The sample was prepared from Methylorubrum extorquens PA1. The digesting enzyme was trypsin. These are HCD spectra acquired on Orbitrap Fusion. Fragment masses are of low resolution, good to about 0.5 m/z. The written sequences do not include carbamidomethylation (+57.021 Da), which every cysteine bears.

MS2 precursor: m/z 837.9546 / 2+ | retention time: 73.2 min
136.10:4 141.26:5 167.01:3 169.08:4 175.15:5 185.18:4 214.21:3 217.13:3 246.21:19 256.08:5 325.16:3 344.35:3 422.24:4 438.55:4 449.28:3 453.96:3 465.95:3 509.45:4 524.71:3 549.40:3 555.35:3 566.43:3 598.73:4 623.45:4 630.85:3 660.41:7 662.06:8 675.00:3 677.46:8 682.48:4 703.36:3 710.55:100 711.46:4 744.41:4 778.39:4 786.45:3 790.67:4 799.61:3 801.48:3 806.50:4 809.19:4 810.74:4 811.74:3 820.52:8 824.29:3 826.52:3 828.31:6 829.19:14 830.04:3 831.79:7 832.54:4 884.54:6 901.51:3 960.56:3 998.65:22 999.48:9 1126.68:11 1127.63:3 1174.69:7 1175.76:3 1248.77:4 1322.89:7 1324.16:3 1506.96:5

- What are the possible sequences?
  - APSPPVQPIQIWDAR (0.99)

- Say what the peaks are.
  y1+ (175.15), y2+ (246.21), y7+ (901.51), y8+ (998.65), y9+ (1126.68), y11+ (1322.89), y11++ (662.06), y12++ (710.55), y13+ (1506.96), b2+ (169.08), b3+ (256.08), b6+ (549.40), b7+ (677.46), y7-NH3+ (884.54), a2+ (141.26), a5+ (422.24), precursor-H2O++ (829.19), y8+ iso1 (999.48), y9+ iso1 (1127.63)

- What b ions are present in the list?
  b2, b3, b6 and b7.